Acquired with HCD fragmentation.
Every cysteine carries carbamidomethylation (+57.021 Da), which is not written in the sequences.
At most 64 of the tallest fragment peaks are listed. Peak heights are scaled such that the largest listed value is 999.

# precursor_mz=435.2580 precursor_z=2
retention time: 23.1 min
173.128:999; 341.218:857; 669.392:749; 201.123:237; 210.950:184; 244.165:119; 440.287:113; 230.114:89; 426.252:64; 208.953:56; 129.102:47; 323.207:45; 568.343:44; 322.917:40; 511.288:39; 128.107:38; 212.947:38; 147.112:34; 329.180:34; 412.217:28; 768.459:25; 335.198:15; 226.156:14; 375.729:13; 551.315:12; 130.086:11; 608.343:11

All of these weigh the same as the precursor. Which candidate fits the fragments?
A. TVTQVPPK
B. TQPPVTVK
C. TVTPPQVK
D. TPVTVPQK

Select A (TVTQVPPK). Matched b and y ions by option: 9 for A, 3 for B, 6 for C and 2 for D.

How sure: confident
Identified fragments: {"y1": 147.11, "y2": 244.17, "y3": 341.22, "y4": 440.29, "y5": 568.34, "y6": 669.39, "y6++": 335.20, "y7": 768.46, "b2": 201.12, "y1-H2O": 129.10, "y1-NH3": 130.09, "y2-H2O": 226.16, "y3-H2O": 323.21, "y5-NH3": 551.32, "y7-H2O++": 375.73, "b4-H2O": 412.22, "b5-H2O": 511.29, "b6-H2O": 608.34, "a2": 173.13, "p-H2O++": 426.25, "internal TQ": 230.11, "internal VTQ": 329.18}